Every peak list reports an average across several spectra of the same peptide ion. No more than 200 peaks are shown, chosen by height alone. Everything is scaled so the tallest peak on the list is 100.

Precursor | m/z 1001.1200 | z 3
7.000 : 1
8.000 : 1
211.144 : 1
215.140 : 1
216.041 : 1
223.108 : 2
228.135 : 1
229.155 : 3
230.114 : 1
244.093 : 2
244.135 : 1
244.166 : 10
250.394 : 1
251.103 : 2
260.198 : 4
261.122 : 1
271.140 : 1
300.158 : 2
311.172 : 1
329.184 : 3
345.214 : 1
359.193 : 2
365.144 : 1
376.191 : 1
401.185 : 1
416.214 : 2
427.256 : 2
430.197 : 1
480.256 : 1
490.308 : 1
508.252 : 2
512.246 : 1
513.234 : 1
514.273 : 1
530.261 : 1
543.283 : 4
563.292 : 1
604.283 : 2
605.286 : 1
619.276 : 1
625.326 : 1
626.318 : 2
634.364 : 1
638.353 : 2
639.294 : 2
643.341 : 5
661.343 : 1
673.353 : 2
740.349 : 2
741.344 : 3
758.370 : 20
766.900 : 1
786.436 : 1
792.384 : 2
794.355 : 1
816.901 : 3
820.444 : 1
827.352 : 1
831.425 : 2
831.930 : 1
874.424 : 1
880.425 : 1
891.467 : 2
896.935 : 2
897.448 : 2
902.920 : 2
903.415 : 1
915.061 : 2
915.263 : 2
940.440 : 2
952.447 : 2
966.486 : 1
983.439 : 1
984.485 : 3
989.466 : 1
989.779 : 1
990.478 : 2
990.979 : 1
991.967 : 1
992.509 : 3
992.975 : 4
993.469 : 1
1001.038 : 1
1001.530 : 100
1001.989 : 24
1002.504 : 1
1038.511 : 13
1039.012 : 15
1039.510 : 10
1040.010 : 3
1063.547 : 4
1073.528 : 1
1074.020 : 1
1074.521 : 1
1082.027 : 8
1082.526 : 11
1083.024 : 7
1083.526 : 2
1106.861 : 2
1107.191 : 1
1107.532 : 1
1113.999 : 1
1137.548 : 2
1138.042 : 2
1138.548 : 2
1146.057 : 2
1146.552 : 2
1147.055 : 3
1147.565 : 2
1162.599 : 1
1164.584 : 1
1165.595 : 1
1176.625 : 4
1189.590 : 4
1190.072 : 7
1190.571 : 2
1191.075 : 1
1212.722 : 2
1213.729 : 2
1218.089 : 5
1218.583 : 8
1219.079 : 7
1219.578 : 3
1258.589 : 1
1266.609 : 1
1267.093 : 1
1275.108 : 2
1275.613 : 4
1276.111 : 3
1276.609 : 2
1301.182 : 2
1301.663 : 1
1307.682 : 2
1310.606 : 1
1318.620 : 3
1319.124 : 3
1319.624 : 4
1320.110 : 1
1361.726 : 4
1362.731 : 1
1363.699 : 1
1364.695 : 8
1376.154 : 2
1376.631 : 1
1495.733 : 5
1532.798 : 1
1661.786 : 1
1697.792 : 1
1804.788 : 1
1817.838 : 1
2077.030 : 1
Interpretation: YSNSN[Deamidated]GSQSPWMEEQIRDAWGSMVLK (75%) or YSN[Deamidated]SNGSQSPWMEEQIRDAWGSMVLK (25%)
Positional isomers that this scan does not fully resolve.
Species: Escherichia coli
Marked peaks, assuming the first: a2 = 223.108; b2 = 251.103; y2 = 260.198; b3 = 365.144; y4 = 490.308; y6 = 634.364; y11^2 = 638.353; y13^2 = 766.900; y7 = 820.444; y14^2 = 831.425; y14^2+i = 831.930; y8 = 891.467; y15^2 = 896.935; y15^2+i = 897.448; y9-NH3 = 989.466; y17^2 = 1038.511; y17^2+i = 1039.012; y17^2+2i = 1039.510; y17^2+3i = 1040.010; y18-NH3^2 = 1073.528; y18-NH3^2+i = 1074.020; y18-NH3^2+2i = 1074.521; y18^2 = 1082.027; y18^2+i = 1082.526; y18^2+2i = 1083.024; y18^2+3i = 1083.526; y19-NH3^2 = 1137.548; y19-NH3^2+i = 1138.042; y19-NH3^2+2i = 1138.548; y19^2 = 1146.057; y19^2+i = 1146.552; y19^2+2i = 1147.055; y19^2+3i = 1147.565; y10 = 1162.599; y20^2 = 1189.590; y20^2+i = 1190.072; y20^2+2i = 1190.571; y20^2+3i = 1191.075; y21^2 = 1218.089; y21^2+i = 1218.583; y21^2+2i = 1219.079; y21^2+3i = 1219.578; y22-H2O^2 = 1266.609; y22-NH3^2 = 1267.093; y22^2 = 1275.613; y22^2+i = 1276.111; y22^2+2i = 1276.609; y23-NH3^2 = 1310.606; y24^2 = 1376.154; y13 = 1532.798

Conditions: Organism of origin: Escherichia coli. Fragmentation used: HCD.